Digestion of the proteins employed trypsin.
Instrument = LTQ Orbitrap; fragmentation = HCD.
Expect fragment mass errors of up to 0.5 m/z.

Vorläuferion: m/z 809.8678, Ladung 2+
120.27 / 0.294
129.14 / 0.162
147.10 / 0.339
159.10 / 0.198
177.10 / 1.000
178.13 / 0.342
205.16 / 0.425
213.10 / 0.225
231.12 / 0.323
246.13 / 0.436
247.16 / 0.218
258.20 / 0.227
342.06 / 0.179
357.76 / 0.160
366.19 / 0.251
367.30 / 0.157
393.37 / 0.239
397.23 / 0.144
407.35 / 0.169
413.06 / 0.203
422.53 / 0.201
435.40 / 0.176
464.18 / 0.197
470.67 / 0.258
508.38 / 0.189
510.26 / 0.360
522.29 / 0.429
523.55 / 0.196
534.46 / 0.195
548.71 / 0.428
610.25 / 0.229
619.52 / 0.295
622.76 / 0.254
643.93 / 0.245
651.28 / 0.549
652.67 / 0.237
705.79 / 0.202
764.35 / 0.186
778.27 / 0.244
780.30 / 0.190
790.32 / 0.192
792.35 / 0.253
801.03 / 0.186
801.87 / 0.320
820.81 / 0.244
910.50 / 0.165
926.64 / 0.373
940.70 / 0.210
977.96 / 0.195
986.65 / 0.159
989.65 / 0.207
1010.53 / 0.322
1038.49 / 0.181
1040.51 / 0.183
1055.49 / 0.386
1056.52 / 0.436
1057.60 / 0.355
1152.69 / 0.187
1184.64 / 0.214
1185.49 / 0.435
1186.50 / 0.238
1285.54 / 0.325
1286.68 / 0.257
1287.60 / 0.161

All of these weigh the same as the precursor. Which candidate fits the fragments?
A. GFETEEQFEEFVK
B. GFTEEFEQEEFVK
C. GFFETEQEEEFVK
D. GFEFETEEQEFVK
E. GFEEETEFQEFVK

A fits best.

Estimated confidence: 0.99
Peak identities: 147.10 is y1 | 246.13 is y2 | 393.37 is y3 | 522.29 is y4 | 651.28 is y5 | 926.64 is y7 | 1055.49 is y8 | 1184.64 is y9 | 1285.54 is y10 | 205.16 is b2 | 129.14 is y1-H2O | 1038.49 is y8-NH3 | 177.10 is a2 | 801.03 is precursor-H2O 2+ | 1286.68 is y10 M+1